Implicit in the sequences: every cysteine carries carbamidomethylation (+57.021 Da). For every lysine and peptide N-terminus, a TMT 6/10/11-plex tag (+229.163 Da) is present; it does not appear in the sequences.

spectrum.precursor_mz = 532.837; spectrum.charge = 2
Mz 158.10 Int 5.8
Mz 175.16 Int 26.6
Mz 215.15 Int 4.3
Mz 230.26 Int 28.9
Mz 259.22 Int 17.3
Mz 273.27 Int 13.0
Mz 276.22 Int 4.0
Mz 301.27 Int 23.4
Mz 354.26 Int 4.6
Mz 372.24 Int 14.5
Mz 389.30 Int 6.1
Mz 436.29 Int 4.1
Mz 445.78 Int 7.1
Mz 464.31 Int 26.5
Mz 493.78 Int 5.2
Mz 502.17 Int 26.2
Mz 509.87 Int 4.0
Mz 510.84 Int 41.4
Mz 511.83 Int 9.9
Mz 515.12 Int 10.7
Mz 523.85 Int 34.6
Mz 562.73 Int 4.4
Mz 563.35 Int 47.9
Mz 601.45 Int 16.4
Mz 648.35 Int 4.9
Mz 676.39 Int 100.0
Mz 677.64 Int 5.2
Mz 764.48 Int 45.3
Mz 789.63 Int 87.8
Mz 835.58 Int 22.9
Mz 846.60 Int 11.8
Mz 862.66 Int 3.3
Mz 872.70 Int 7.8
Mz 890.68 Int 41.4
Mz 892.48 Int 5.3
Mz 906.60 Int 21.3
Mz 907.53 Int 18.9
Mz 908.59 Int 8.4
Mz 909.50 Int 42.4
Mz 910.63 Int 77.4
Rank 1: AYVILTR - very high, 99%
Elemental formula: C47[13C]4H86N11[15N]O12; Theoretical neutral mass: 1063.6593 Da; Explained intensity: 59%; Cleavages seen: 6 of 6; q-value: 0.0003; From protein: 60S ribosomal protein L6-B (PAPYR_9642, A0ABQ8UDH0); Neutral mass: 1063.659 Da; Order taken from the database: none
Assignments: {"b4": 676.39, "b5": 789.63, "b3": 563.35, "y6": 764.48, "b6": 890.68, "parent-H2O++": 523.85, "y1": 175.16, "b2": 464.31, "b1": 301.27, "y2-NH3": 259.22, "y5": 601.45, "y3-NH3": 372.24, "a1": 273.27, "b6-H2O": 872.70, "y3": 389.30, "y1-NH3": 158.10, "a2": 436.29, "y2": 276.22, "a6": 862.66}

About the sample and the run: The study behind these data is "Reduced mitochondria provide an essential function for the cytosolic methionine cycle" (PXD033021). Sample organism: Paratrimastix pyriformis. Sample details: material: cells; tmt channels: differential centrifugation subcellular fractions (LOPIT). Proteins were digested with trypsin. Data were collected with CID fragmentation on Orbitrap Fusion. Fragment m/z values are accurate only to about 0.5.